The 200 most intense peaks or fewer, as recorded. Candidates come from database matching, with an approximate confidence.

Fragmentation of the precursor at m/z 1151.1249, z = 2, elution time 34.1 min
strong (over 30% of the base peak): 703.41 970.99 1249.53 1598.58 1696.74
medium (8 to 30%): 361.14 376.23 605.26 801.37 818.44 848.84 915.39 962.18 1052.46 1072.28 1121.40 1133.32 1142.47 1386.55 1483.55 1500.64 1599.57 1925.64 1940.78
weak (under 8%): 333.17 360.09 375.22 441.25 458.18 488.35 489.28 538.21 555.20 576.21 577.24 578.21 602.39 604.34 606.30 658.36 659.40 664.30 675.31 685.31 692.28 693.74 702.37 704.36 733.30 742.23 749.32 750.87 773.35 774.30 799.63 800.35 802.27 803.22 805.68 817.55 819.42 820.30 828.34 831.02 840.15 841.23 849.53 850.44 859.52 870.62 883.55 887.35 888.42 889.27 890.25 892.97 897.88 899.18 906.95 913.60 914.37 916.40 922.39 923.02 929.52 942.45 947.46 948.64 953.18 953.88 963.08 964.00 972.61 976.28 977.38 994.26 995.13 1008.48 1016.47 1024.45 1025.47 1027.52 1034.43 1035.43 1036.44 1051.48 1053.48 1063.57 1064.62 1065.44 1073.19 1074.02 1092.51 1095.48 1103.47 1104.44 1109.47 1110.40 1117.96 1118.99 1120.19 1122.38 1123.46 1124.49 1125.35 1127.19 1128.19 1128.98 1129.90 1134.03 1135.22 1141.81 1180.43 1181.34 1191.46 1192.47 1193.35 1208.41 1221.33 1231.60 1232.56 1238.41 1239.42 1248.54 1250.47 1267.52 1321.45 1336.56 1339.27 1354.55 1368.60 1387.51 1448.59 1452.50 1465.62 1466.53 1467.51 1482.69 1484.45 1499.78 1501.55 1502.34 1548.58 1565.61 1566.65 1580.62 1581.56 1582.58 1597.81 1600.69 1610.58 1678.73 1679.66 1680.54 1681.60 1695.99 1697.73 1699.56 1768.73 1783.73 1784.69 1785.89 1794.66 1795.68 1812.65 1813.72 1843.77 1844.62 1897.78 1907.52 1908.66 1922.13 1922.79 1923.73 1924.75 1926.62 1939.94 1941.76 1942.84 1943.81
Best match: [TMT6plex]-MPFPVNHGASSEDTLLK[TMT6plex] (0.99)
PTMs: a TMT 6/10/11-plex tag on the N-terminus and a TMT 6/10/11-plex tag on K17
Elemental formula: C97[13C]8H167N23[15N]2O30S
Calculated monoisotopic mass: 2300.2240 Da
Explained intensity: 69%
Bond coverage: 15 of 16
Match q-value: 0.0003
Species: Homo sapiens
Neutral mass: 2300.235 Da
Order not fixed by the main ion series: none
Fragment matches:
970.99  y16++
703.41  y4
1598.58  b13
1249.53  y10
1696.74  y14
848.84  y14++
1940.78  y16
1386.55  y11
962.18  y16-H2O++
1500.64  y12
605.26  b3
1052.46  b7
1121.40  y8
1925.64  b16
915.39  b6
818.44  y5
801.37  b5
376.23  y1
361.14  b1
1483.55  b12
1697.73  y14 isotope
489.28  y2
1812.65  b15
1192.47  y9
1941.76  y16 isotope
1180.43  b9
577.24  a3
1926.62  b16 isotope
1387.51  y11 isotope
1501.55  y12 isotope
773.35  a5
1679.66  y14-NH3
947.46  y6
1109.47  b8
704.36  y4 isotope
750.87  y12++
602.39  y3
1678.73  y14-H2O
922.39  y15++
702.37  b4
1466.53  b12-NH3
1024.45  a7
1368.60  y11-H2O
458.18  b2
1484.45  b12 isotope
1908.66  b16-NH3
1122.38  y8 isotope
916.40  b6 isotope
1053.48  b7 isotope
1813.72  b15 isotope
606.30  b3 isotope
1193.35  y9 isotope
1110.40  b8 isotope
819.42  y5 isotope
948.64  y6 isotope
802.27  b5 isotope
1181.34  b9 isotope
1467.51  b12-NH3 isotope
1680.54  y14-NH3 isotope

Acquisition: Sample species: Homo sapiens. Experimental condition: material: cultured cells (cell lysate); medium: RPMI with 10% FBS. Cleavage enzyme: trypsin. The instrument in this experiment was Orbitrap Fusion Lumos; ions were fragmented by CID. Expect fragment mass errors of up to 0.5 m/z.